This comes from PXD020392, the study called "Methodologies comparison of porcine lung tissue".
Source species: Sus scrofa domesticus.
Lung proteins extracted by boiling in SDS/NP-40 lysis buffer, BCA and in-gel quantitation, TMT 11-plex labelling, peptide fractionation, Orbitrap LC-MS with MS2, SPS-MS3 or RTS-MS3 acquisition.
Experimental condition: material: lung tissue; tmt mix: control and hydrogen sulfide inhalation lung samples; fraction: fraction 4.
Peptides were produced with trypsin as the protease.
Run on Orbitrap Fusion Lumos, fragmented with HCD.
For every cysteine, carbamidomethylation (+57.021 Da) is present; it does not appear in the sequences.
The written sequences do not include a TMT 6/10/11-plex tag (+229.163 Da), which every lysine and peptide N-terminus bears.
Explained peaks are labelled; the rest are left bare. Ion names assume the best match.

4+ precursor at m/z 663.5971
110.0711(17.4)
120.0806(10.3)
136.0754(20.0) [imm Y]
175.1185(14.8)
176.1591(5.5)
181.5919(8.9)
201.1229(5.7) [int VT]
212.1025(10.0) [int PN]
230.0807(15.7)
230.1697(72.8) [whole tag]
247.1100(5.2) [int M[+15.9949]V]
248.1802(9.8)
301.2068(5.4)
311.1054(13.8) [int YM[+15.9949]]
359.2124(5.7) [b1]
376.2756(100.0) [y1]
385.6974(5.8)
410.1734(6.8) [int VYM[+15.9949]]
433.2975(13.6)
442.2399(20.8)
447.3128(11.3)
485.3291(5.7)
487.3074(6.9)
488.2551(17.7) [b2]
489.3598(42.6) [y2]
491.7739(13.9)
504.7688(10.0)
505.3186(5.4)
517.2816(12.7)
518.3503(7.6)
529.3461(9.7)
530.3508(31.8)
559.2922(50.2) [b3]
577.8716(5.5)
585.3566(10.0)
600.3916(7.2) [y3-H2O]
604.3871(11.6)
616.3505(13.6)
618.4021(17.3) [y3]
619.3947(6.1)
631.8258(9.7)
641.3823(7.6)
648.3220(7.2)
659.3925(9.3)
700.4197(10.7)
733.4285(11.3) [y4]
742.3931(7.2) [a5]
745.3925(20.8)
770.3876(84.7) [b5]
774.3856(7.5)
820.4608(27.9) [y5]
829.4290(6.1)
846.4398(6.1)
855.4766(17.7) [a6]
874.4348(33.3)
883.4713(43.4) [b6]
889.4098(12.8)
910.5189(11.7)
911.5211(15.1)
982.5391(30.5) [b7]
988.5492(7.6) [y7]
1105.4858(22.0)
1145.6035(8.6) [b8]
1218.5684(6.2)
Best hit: EEAPNLVYM[+15.9949]VTGNPASDEIK (99%)
Molecular formula: C110[13C]8H189N25[15N]2O39S | Calculated monoisotopic mass: 2650.3566 Da | Error: +1.0 ppm | Share of listed intensity explained: 56% | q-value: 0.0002